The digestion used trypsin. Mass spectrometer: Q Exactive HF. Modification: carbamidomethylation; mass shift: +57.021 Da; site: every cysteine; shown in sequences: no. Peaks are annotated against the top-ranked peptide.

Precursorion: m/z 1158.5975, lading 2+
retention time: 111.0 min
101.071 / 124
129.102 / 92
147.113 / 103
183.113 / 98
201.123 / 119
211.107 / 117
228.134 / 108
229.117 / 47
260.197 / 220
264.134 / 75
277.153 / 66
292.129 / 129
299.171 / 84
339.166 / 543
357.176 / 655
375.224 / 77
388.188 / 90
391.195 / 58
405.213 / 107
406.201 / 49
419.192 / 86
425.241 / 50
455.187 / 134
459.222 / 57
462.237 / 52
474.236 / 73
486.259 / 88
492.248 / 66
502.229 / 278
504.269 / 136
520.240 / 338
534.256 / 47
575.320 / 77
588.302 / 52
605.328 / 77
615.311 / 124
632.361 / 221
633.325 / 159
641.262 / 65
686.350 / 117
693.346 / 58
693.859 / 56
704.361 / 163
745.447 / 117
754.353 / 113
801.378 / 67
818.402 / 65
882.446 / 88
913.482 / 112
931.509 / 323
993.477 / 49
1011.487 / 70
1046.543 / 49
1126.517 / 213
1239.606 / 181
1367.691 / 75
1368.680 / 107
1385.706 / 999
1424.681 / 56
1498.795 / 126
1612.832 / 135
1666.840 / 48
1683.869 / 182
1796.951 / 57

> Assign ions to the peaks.
147.113  y1 +K
260.197  y2 +I
375.224  y3 +D
504.269  y4 +E
632.361  y5 +K
745.447  y6 +L
1046.543  y8 +DW
1385.706  y11 +PQN
1498.795  y12 +L
1612.832  y13 +N
1683.869  y14 +A
1796.951  y15 +L
229.117  b2 +EV
357.176  b3 +Q
520.240  b4 +Y
633.325  b5 +L
704.361  b6 +A
818.402  b7 +N
129.102  y1-18
486.259  y4-18
1367.691  y11-18
1368.680  y11-17
211.107  b2-18
339.166  b3-18
502.229  b4-18
615.311  b5-18
686.350  b6-18
801.378  b7-17
913.482  b8-18
201.123  a2
492.248  a4
605.328  a5
228.134  VQ internal
264.134  QY-28 internal
277.153  YL internal
292.129  QY internal
299.171  LAN internal
391.195  VQY internal
405.213  QYL internal
455.187  PQND internal
462.237  YLAN internal
754.353  PQNDWL internal
101.071  Imm-Q

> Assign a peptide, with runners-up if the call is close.
EVQYLANLPQNDWLKEDIK
Reliability: 99%
Competing matches: n/a

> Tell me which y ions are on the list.
y1, y2, y3, y4, y5, y6, y8, y11, y12, y13, y14 and y15.

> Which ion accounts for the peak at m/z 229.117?
Peak m/z 229.117 -> b2: the first 2 residues (EV), charge 1+.

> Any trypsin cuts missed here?
The sequence shows 1: after K15.